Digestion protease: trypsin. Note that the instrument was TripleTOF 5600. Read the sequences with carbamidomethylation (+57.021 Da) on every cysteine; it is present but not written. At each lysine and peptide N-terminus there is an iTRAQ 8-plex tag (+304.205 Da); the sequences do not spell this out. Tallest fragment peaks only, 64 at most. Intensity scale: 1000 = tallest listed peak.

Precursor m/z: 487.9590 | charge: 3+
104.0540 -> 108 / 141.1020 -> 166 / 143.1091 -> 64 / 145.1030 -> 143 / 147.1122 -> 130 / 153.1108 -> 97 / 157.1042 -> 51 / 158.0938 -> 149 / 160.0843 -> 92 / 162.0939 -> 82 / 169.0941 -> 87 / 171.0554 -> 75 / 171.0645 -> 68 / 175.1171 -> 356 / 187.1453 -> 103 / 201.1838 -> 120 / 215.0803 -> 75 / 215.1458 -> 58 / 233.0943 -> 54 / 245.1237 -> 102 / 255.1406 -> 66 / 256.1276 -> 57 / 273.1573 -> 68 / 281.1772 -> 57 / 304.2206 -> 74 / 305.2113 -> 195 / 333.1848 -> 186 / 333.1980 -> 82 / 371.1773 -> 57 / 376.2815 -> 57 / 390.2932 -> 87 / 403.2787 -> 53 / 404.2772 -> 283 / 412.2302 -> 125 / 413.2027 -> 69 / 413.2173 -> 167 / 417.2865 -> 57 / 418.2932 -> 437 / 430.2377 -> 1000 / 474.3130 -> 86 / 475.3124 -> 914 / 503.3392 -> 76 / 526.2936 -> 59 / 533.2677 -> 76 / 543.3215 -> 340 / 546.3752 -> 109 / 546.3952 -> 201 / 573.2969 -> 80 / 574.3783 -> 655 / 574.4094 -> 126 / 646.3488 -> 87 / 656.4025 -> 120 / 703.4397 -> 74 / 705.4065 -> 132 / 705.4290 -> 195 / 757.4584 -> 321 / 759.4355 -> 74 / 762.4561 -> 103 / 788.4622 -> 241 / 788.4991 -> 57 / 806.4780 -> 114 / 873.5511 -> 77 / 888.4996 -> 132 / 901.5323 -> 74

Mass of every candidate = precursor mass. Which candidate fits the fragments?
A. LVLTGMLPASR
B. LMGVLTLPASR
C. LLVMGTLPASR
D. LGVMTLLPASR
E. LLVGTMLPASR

Option D: LGVMTLLPASR. Looking at matched b and y ions, we get 5 for A, 7 for B, 5 for C, 12 for D and 5 for E.

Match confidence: very strong
Peak assignments: 104.0540 is immonium M, 141.1020 is internal PA-CO, 158.0938 is y_1-NH3, 169.0941 is internal PA, 175.1171 is y_1, 233.0943 is internal MT, 245.1237 is y_2-NH3, 256.1276 is internal PAS, 305.2113 is tag ion, 333.1848 is y_3, 390.2932 is a_1, 412.2302 is y_4-H2O, 413.2173 is y_4-NH3, 418.2932 is b_1, 430.2377 is y_4, 475.3124 is b_2, 526.2936 is y_5-NH3, 543.3215 is y_5, 546.3952 is a_3, 574.3783 is b_3, 656.4025 is y_6, 705.4290 is b_4, 757.4584 is y_7, 788.4622 is b_5-H2O, 806.4780 is b_5, 888.4996 is y_8, 901.5323 is b_6-H2O